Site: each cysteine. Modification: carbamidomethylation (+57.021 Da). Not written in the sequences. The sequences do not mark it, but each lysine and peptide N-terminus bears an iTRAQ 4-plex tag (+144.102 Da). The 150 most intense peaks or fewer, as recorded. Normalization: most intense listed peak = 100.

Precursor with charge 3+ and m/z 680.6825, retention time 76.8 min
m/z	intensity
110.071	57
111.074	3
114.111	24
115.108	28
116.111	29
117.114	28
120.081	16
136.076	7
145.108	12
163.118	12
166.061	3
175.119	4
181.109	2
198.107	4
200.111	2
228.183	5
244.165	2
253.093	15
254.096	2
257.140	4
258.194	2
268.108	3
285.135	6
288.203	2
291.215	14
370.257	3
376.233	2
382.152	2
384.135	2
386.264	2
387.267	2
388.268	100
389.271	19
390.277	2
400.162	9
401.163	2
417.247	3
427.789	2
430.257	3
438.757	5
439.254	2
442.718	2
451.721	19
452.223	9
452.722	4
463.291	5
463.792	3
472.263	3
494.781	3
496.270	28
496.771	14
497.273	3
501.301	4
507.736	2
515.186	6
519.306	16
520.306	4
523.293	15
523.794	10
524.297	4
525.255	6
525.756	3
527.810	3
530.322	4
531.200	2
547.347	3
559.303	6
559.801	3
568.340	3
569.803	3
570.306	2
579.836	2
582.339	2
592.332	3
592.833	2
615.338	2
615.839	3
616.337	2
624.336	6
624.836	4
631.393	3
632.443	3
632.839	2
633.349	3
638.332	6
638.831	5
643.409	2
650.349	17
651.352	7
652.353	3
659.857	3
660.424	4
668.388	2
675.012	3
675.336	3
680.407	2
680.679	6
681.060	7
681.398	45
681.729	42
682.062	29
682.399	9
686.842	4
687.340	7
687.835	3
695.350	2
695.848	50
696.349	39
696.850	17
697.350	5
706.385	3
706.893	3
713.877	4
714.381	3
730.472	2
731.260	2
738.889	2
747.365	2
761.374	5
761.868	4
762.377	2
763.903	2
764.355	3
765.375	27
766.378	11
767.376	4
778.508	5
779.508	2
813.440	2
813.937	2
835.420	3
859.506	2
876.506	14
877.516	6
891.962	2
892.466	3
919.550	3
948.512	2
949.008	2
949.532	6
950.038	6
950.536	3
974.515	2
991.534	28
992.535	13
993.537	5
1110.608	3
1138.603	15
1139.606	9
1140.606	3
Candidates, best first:
  RVFITDDFHDMMPK - 0.99
Modified residues: only the fixed ones; Molecular formula: C86[13C]6H142N22[15N]2O24S2; Matched intensity: 69%; Protein's organism: Homo sapiens; Measured neutral mass: 2039.026 Da; Order taken from the database: R1-F3, I4-D6
Identified fragments: 110.071 (immonium H), 111.074 (immonium H M+1), 114.111 (reporter ion), 115.108 (reporter ion), 116.111 (reporter ion), 117.114 (reporter ion), 120.081 (immonium F), 145.108 (cleaved tag), 253.093 (HD internal), 254.096 (HD internal M+1), 257.140 (FH-28 internal), 285.135 (FH internal), 291.215 (y1), 370.257 (y2-18), 384.135 (HDM internal), 388.268 (y2), 389.271 (y2 M+1), 390.277 (y2 M+2), 400.162 (DFH internal), 401.163 (DFH internal M+1), 438.757 (b6^2+), 439.254 (b6^2+ M+1), 442.718 (y6-18^2+), 451.721 (y6^2+), 452.223 (y6^2+ M+1), 452.722 (y6^2+ M+2), 496.270 (b7^2+), 496.771 (b7^2+ M+1), 497.273 (b7^2+ M+2), 501.301 (y3-18), 515.186 (DDFH internal), 519.306 (y3), 520.306 (y3 M+1), 525.255 (y7^2+), 525.756 (y7^2+ M+1), 530.322 (b3-17), 531.200 (FHDM internal), 547.347 (b3), 569.803 (b8^2+), 570.306 (b8^2+ M+1), 638.332 (b9^2+), 638.831 (b9^2+ M+1), 643.409 (b4-17), 650.349 (y4), 651.352 (y4 M+1), 652.353 (y4 M+2), 675.012 (parent-17^3+), 675.336 (parent-17^3+ M+1), 680.679 (parent^3+), 686.842 (b10-18^2+), 687.340 (b10-17^2+), 687.835 (b10-17^2+ M+1), 695.848 (b10^2+), 696.349 (b10^2+ M+1), 696.850 (b10^2+ M+2), 697.350 (b10^2+ M+3), 761.374 (b11^2+), 761.868 (b11^2+ M+1), 762.377 (b11^2+ M+2), 765.375 (y5), 766.378 (y5 M+1), 767.376 (y5 M+2), 876.506 (b6), 877.516 (b6 M+1), 974.515 (b7-17), 991.534 (b7), 992.535 (b7 M+1), 993.537 (b7 M+2), 1110.608 (a8), 1138.603 (b8), 1139.606 (b8 M+1), 1140.606 (b8 M+2)

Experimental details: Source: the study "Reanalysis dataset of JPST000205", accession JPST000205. Sample source (organism): Homo sapiens. Sample conditions: strain: HCT116; material: cells; health: colorectal cancer; itraq mix: metastatic clone (116, 117) vs non-metastatic parent clone (114, 115). Protease used: trypsin. Instrument used: LTQ Orbitrap Velos.